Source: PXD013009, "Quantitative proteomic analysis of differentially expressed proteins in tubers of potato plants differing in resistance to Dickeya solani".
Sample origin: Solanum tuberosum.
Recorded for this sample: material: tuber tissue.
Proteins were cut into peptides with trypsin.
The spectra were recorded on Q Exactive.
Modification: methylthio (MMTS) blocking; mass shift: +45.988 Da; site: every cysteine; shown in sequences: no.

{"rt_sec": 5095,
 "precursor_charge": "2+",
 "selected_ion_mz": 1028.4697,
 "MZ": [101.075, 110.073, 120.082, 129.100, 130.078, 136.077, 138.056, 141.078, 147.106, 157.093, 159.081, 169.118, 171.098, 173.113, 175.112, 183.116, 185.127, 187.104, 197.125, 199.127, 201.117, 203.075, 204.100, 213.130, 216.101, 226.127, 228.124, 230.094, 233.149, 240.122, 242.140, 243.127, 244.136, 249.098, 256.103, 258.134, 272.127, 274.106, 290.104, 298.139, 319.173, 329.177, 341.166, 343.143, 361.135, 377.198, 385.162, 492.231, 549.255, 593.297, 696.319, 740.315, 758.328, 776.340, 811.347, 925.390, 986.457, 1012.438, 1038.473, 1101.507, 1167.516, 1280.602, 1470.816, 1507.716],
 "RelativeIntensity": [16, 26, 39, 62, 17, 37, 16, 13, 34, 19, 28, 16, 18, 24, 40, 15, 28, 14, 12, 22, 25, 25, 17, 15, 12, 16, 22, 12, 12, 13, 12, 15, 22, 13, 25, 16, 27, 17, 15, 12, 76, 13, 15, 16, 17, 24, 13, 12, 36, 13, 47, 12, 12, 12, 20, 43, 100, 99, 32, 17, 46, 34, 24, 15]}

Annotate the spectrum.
[(120.082, "imm(F)"), (274.106, "b3"), (361.135, "b4"), (492.231, "y4"), (549.255, "y5"), (696.319, "y6"), (758.328, "b9-H2O"), (776.340, "b9"), (811.347, "y7"), (925.390, "y8"), (1038.473, "y9"), (1167.516, "y10"), (1280.602, "y11")]

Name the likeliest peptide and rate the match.
ASDSSTGGLIEINDFGDTEK
Probability: 99%

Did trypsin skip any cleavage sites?
None.

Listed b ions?
b3, b4 and b9.